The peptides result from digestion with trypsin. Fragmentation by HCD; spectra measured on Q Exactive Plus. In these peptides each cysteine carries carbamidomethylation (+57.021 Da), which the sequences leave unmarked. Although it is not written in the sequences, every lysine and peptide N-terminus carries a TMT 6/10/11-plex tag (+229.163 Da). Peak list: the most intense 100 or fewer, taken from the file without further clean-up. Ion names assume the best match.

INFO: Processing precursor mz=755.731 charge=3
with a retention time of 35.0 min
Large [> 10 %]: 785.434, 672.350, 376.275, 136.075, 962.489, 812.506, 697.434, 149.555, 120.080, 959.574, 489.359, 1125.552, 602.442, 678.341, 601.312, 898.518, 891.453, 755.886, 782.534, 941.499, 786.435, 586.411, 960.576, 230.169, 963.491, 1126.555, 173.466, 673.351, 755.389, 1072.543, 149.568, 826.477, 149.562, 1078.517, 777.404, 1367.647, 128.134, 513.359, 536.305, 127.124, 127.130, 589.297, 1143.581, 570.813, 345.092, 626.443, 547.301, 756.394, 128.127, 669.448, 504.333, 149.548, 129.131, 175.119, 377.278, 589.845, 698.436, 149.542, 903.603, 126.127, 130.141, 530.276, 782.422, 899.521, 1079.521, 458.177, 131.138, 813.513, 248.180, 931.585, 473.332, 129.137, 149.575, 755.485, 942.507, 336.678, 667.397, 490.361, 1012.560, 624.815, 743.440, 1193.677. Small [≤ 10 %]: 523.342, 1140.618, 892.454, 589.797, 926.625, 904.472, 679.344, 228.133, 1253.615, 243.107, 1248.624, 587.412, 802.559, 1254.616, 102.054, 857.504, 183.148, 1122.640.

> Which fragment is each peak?
y1 175.119
y5 547.301
y6 678.341
y7 777.404
y8 891.453
y9 962.489
y10 1125.552
y11 1253.615
y12 1367.647
b3 530.276
b4 601.312
b5 672.350
b6 785.434
b7 898.518
b8 1012.560
b9 1140.618
imm. Y 136.075
tag ion 230.169
tag reporter 126.127
tag reporter 127.124
tag reporter 127.130
tag reporter 128.127
tag reporter 128.134
tag reporter 129.131
tag reporter 129.137
tag reporter 130.141
tag reporter 131.138
b5 isotope 673.351
y6 isotope 679.344
b6 isotope 786.435
y8 isotope 892.454
b7 isotope 899.521
y9 isotope 963.491
y10 isotope 1126.555
y11 isotope 1254.616

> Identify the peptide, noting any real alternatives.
{"DANAALLNQYANVMAGMLR": 0.90}

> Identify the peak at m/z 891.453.
At m/z 891.453: y8, corresponding to the last 8 residues (NVMAGMLR), charge 1+.

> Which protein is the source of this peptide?
Uncharacterized protein (CTHT_0063270, G0SEC6, Chaetomium thermophilum), residues 194 to 212.

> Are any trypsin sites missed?
No.

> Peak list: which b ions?
b3, b4, b5, b6, b7, b8 and b9.